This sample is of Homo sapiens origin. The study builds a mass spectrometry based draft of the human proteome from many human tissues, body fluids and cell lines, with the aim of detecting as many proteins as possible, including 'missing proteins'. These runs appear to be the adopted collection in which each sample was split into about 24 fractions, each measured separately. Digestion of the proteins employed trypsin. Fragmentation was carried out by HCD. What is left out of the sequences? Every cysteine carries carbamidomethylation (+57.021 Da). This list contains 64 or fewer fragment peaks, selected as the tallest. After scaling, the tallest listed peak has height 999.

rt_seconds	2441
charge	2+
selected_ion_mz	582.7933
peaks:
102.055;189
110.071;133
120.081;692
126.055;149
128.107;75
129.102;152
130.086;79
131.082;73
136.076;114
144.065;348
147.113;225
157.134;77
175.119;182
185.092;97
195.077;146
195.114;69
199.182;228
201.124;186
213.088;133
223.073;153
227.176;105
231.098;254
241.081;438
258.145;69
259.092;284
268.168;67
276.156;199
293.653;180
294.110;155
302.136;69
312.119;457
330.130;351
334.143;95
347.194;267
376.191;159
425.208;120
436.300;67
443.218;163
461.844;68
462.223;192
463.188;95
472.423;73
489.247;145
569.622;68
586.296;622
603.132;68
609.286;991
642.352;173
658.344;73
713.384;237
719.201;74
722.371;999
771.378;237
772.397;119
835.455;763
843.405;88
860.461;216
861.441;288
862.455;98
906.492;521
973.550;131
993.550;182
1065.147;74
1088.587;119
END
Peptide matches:
1. (ac)-ESALLFDAEK 99%
Molecular formula: C52H81N11O19 | Theoretical neutral mass: 1163.5710 Da | Mass error: +0.9 ppm | Intensity explained: 59% | Cleavages seen: 8 of 9 | Species: Homo sapiens | Measured neutral mass: 1163.572 Da | Order taken from the database: E1-S2
Ions assigned:
m/z 147.113: y1
m/z 276.156: y2
m/z 347.194: y3
m/z 462.223: y4
m/z 609.286: y5
m/z 722.371: y6
m/z 835.455: y7
m/z 906.492: y8
m/z 259.092: b2
m/z 330.130: b3
m/z 443.218: b4
m/z 129.102: y1-H2O
m/z 130.086: y1-NH3
m/z 258.145: y2-H2O
m/z 241.081: b2-H2O
m/z 312.119: b3-H2O
m/z 425.208: b4-H2O
m/z 144.065: a1
m/z 231.098: a2
m/z 302.136: a3
m/z 199.182: int(LL-CO)
m/z 227.176: int(LL)
m/z 102.055: imm E
m/z 120.081: imm F